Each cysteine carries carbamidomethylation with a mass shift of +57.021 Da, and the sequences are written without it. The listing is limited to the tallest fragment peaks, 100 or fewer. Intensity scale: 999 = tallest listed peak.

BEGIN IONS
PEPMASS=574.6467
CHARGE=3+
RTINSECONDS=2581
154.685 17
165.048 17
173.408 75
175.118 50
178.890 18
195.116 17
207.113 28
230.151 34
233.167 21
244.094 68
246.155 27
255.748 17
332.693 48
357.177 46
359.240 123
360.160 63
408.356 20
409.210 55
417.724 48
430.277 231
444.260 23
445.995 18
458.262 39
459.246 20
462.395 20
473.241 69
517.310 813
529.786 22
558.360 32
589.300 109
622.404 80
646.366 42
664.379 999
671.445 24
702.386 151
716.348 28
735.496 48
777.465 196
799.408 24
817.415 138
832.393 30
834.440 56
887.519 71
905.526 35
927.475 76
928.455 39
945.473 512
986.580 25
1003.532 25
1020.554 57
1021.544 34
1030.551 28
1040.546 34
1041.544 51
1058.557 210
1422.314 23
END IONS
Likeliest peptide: TKVQ(+0.98)MIDQLFSAIAR, 98%
Elemental formula: C76H128N20O23S; Mass error: +0.0 ppm; Share of listed intensity explained: 83%; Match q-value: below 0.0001; Organism: Ferrimicrobium acidiphilum; Observed mass: 1720.918 Da
What each peak is:
175.118,y1
230.151,b2
244.094,internal DQ
246.155,y2
332.693,y6++
357.177,internal IDQ
359.240,y3
360.160,internal VQ(+0.98)M
409.210,b7++
430.277,y4
444.260,y8-H2O++
458.262,b4
473.241,b8++
517.310,y5
529.786,b9++
589.300,b5
646.366,y6-H2O
664.379,y6
702.386,b6
777.465,y7
799.408,b7-H2O
817.415,b7
887.519,y8-H2O
905.526,y8
928.455,b8-NH3
945.473,b8
1003.532,y9-NH3
1020.554,y9
1040.546,b9-H2O
1058.557,b9

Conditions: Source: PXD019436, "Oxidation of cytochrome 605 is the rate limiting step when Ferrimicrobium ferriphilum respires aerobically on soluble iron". Taxon: Ferrimicrobium acidiphilum DSM 19497. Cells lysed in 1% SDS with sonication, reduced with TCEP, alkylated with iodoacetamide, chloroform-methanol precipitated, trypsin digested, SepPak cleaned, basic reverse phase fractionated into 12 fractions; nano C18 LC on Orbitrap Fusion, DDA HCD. Conditions of this sample: strain: DSM 19497; material: cells. Proteins were subjected to digestion with trypsin. Tandem mass spectra were obtained on Orbitrap Fusion by means of HCD fragmentation.